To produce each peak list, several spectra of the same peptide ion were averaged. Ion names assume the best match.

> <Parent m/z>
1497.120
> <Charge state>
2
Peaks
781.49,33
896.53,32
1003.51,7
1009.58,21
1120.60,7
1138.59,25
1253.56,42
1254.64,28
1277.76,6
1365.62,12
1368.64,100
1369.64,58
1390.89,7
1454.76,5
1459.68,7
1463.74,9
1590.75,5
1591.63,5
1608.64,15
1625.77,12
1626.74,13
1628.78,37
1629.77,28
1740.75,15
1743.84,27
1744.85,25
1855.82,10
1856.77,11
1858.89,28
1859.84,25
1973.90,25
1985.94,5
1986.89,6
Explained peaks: 781.49 y(6) | 896.53 y(7) +D | 1009.58 y(8) +L | 1138.59 y(9) +E | 1253.56 y(10) +D | 1368.64 y(11) +D | 1628.78 y(13) +FI | 1743.84 y(14) +D | 1858.89 y(15) +D | 1973.90 y(16) +D | 1365.62 b(12) | 1625.77 b(14) +FI | 1740.75 b(15) +D | 1855.82 b(16) +D | 1120.60 y(9)-H2O | 1463.74 y(12)-H2O | 1003.51 b(9)-NH3 | 1608.64 b(14)-NH3 | 1254.64 y(10) 13C | 1369.64 y(11) 13C | 1626.74 b(14) 13C | 1629.77 y(13) 13C | 1744.85 y(14) 13C | 1856.77 b(16) 13C | 1859.84 y(15) 13C
Assignment: NLGLDNDDYDDDFIDDELDYEDNLK
Match probability: 90%
Competing matches: none
Modified residues: none; Chemical formula: C127H181N29O55; Theoretical neutral mass: 2992.2258 Da; Explained intensity: 93%

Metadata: Taxonomy: Plasmodium falciparum. Note that fragmentation was by CID. Fragment tolerance: 0.5 m/z.